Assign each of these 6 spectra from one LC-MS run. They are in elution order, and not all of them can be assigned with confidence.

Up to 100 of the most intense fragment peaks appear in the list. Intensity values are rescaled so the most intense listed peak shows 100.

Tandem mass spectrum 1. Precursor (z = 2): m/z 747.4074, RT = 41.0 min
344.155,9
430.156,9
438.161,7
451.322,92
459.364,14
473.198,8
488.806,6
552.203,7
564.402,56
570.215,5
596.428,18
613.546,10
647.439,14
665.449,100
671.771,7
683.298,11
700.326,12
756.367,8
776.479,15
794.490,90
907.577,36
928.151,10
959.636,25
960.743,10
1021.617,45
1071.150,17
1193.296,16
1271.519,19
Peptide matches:
- SAGQENLETLK[+304.2071] | 0.99
Assigned peaks: 344.155 = b4; 451.322 = y1; 473.198 = b5; 564.402 = y2; 570.215 = b6-NH3; 647.439 = y3-H2O; 665.449 = y3; 683.298 = b7-NH3; 700.326 = b7; 776.479 = y4-H2O; 794.490 = y4; 907.577 = y5; 1021.617 = y6

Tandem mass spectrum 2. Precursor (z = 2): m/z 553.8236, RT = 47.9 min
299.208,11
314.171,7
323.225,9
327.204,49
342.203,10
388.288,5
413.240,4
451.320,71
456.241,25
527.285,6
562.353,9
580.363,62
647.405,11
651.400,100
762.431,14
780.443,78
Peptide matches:
- QVVEAEK[+304.2071] | 0.98
Assigned peaks: 299.208 = a3; 327.204 = b3; 451.320 = y1; 456.241 = b4; 527.285 = b5; 562.353 = y2-H2O; 580.363 = y2; 651.400 = y3; 762.431 = y4-H2O; 780.443 = y4

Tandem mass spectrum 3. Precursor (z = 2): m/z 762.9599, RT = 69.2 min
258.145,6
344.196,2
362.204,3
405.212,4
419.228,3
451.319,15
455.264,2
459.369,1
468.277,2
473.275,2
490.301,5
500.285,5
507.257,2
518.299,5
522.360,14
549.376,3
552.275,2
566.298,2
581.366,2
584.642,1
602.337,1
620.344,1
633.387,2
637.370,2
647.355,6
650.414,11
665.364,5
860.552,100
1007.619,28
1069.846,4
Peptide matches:
- GVTFLFPIQAK[+304.2071] | 0.99
Assigned peaks: 258.145 = b3; 405.212 = b4; 451.319 = y1; 490.301 = a5; 500.285 = b5-H2O; 518.299 = b5; 522.360 = y2; 633.387 = y3-NH3; 637.370 = a6; 647.355 = b6-H2O; 650.414 = y3; 665.364 = b6; 860.552 = y5; 1007.619 = y6

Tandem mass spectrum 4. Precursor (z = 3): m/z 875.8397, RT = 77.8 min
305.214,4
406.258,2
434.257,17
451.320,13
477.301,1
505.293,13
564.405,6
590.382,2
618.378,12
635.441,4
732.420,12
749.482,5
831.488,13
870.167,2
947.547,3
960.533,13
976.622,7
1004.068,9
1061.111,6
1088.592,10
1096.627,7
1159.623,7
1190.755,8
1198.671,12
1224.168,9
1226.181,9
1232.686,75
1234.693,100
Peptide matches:
- [+304.2071]-EAINVEQAFQTIARNALK[+304.2071] isolated at M+1 | 0.98
Assigned peaks: 305.214 = whole tag; 406.258 = a1; 434.257 = b1; 451.320 = y1; 477.301 = a2; 505.293 = b2; 564.405 = y2; 590.382 = a3; 618.378 = b3; 635.441 = y3; 732.420 = b4; 749.482 = y4; 831.488 = b5; 960.533 = b6; 976.622 = y6; 1004.068 = y15++; 1088.592 = b7; 1159.623 = b8; 1190.755 = y8

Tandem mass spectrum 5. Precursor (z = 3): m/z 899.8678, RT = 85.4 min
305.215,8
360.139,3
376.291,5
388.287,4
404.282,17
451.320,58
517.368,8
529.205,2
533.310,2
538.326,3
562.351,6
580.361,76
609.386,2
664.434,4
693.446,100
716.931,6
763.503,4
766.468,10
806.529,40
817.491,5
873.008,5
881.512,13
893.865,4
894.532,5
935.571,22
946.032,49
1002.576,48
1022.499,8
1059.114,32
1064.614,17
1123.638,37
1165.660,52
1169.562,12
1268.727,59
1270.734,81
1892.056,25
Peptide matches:
- [+304.2071]-VLFVRNLANTVTEEILEK[+304.2071] isolated at M+1 | 0.99
Assigned peaks: 305.215 = whole tag; 360.139 = int(TEE); 376.291 = a1; 404.282 = b1; 451.320 = y1; 517.368 = b2; 562.351 = y2-H2O; 580.361 = y2; 609.386 = b8++; 664.434 = b3; 693.446 = y3; 716.931 = b10++; 763.503 = b4; 766.468 = b11++; 806.529 = y4; 881.512 = b13++; 935.571 = y5; 946.032 = b14++; 1002.576 = b15++; 1059.114 = b16++; 1064.614 = y6; 1123.638 = b17++; 1165.660 = y7

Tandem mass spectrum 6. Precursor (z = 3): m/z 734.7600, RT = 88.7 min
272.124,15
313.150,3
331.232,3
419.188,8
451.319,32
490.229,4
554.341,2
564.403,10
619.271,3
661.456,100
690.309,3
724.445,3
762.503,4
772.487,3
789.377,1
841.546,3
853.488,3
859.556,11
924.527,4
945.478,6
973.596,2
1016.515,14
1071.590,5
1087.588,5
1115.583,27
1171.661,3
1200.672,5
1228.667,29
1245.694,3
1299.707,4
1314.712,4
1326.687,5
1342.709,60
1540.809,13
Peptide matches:
- [+304.2071]-VFERAVQYNEPLK[+304.2071] isolated at M+1 | 0.55
- none of these | 0.45
Assigned peaks: 331.232 = y3++; 451.319 = y1; 564.403 = y2; 661.456 = y3; 772.487 = y4-H2O; 1540.809 = b10

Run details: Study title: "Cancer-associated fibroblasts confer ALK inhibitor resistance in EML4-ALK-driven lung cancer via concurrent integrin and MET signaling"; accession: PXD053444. Species of origin: Homo sapiens. Urea lysis, reduction/alkylation, Lys-C digestion, TMTpro 16-plex labelling, pooling, high-pH reversed-phase fractionation into 24 concatenated fractions; nanoLC C18 120-min gradient, Q Exactive HF-X, top-20 DDA. Recorded for this sample: run type: fraction series; extract: whole proteome (no phospho-enrichment); tmt channels: vehicle (DMSO) or ALK inhibitor (AL1), monoculture or coculture with fibroblasts, 4 replicates each; fraction: 02.